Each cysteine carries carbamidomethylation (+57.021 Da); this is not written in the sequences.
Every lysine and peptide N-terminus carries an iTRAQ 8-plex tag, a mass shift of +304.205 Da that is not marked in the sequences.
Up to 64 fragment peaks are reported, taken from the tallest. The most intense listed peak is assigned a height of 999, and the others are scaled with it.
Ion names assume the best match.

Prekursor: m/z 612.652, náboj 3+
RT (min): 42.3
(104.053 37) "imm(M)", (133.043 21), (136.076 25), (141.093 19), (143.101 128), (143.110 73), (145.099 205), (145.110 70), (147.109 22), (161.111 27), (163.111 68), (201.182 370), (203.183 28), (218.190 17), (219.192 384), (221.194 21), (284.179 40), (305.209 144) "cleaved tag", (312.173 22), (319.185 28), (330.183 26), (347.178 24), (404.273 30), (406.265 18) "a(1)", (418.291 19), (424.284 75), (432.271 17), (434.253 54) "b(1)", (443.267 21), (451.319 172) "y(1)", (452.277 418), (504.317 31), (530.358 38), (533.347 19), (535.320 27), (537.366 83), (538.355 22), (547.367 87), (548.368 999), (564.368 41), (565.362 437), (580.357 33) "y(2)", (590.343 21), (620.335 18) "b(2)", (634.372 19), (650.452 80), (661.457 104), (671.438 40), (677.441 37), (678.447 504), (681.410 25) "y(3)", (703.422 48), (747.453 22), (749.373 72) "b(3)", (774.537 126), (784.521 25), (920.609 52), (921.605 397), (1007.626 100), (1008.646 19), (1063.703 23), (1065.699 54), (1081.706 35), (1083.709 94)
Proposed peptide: EWEMQFTEK, probability 90%
Mods: only the fixed ones | Formula: C69[13C]14H126N18[15N]2O24S | Bonds covered: 6 of 8 | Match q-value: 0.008 | Species: Penaeus vannamei | Measured neutral mass: 1834.934 Da | Order not shown by the fragments: M4-F6

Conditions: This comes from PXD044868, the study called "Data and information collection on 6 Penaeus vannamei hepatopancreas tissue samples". The material is from Penaeus vannamei. Experimental condition: material: hepatopancreas; treatment: white spot syndrome virus infection; time: 12 h post infection. The peptides come from proteins digested with trypsin. Instrument of acquisition: Q Exactive HF.